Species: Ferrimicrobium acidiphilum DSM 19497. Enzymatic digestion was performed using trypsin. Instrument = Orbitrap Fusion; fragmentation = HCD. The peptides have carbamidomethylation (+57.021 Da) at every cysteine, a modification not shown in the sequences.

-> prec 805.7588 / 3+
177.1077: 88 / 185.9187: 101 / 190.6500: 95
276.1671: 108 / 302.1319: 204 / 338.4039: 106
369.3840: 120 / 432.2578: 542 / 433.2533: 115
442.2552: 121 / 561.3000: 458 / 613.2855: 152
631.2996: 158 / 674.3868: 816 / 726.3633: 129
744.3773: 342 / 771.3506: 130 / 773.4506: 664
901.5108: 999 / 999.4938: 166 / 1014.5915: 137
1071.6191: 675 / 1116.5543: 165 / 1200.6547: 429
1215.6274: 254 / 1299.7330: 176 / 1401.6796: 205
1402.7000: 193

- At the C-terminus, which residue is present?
  R, arginine.

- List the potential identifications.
  1) AETLSEIGSQ(+0.98)VVEGIQVIEGVTR (probable)

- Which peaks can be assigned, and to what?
  901.5108 = y8 | 674.3868 = y6 | 1071.6191 = y10 | 773.4506 = y7 | 432.2578 = y4 | 561.3000 = y5 | 1200.6547 = y11 | 744.3773 = b7 | 1215.6274 = b12 | 1401.6796 = b14 | 302.1319 = b3 | 1299.7330 = y12 | 1116.5543 = b11 | 631.2996 = b6 | 613.2855 = b6-H2O | 1014.5915 = y9 | 726.3633 = b7-H2O | 442.2552 = y8-H2O 2+ | 276.1671 = y2